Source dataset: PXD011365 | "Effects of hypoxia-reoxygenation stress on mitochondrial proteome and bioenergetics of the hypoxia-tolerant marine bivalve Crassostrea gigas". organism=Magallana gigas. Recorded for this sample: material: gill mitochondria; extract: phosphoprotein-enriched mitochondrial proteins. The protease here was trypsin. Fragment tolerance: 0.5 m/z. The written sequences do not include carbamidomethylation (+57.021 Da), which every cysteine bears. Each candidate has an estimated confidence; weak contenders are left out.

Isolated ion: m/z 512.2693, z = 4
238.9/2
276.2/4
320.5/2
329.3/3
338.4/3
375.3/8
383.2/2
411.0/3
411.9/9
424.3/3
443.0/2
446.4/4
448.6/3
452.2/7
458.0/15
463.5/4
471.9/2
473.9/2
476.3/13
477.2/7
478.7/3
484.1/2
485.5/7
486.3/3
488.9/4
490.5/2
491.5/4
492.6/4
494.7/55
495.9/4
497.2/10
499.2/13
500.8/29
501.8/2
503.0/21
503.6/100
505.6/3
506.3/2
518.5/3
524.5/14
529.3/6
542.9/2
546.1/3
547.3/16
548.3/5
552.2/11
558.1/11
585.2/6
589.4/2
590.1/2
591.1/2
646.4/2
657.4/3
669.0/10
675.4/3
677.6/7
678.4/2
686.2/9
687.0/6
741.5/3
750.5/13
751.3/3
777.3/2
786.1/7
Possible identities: {"CTLHKLEHGPPTQATVTR": "99%"}
PTMs: only the fixed ones | Formula: C87H144N28O27S | Calculated monoisotopic mass: 2045.0476 Da | Bond coverage: 4 of 17
Marked peaks: y2+ (276.2) | y4+ (476.3) | y5+ (547.3) | y6+ (675.4) | b12++ (686.2) | b12+++ (458.0) | b13++ (750.5) | b13+++ (500.8) | b14+++ (524.5) | y6-H2O+ (657.4) | b13-H2O+++ (494.7) | b15+++ or y15+++ (558.1) | y5+ iso1 (548.3)